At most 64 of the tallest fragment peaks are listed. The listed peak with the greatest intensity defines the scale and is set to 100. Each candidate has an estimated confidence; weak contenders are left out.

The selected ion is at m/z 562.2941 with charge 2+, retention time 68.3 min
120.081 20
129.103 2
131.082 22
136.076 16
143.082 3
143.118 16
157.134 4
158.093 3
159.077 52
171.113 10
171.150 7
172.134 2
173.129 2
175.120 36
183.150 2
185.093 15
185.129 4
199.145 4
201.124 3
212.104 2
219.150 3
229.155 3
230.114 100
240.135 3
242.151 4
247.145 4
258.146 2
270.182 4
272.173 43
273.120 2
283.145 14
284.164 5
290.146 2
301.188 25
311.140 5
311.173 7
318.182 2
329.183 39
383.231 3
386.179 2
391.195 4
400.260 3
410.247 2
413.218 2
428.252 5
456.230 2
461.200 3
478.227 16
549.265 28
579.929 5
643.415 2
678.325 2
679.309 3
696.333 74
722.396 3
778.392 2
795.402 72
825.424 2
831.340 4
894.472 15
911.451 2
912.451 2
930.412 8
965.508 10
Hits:
#1 SAAVVFASTDR, 99%
PTMs: none
Chemical formula: C48H78N14O17
Calculated mass: 1122.5669 Da
Precursor mass error: +6.0 ppm
Intensity explained: 78%
Backbone bonds with an ion: 9 of 10
Protein: Short-chain specific acyl-CoA dehydrogenase, mitochondrial (ACADS, P16219)
Observed mass: 1122.574 Da
Peaks accounted for: 120.081 (imm(F)), 131.082 (a2), 143.082 (AA internal), 143.118 (AV-CO internal), 158.093 (y1-NH3), 159.077 (b2), 171.113 (AV internal), 171.150 (VV-CO internal), 175.120 (y1), 199.145 (VV internal), 212.104 (b3-H2O), 219.150 (VF-CO internal), 230.114 (b3), 242.151 (AAV internal), 247.145 (VF internal), 270.182 (AVV internal), 273.120 (y2-NH3), 290.146 (y2), 301.188 (a4), 311.173 (b4-H2O), 318.182 (VFA internal), 329.183 (b4), 391.195 (y3), 400.260 (a5), 428.252 (b5), 461.200 (y4-NH3), 478.227 (y4), 549.265 (y5), 678.325 (y6-H2O), 679.309 (y6-NH3), 696.333 (y6), 795.402 (y7), 894.472 (y8), 965.508 (y9)

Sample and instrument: The sample analysed here came from Homo sapiens. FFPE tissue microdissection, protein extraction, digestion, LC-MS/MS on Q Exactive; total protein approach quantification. Recorded for this sample: material: colorectal tissue, microdissected cells (FFPE); clinical group: cancer. The method of fragmentation was HCD.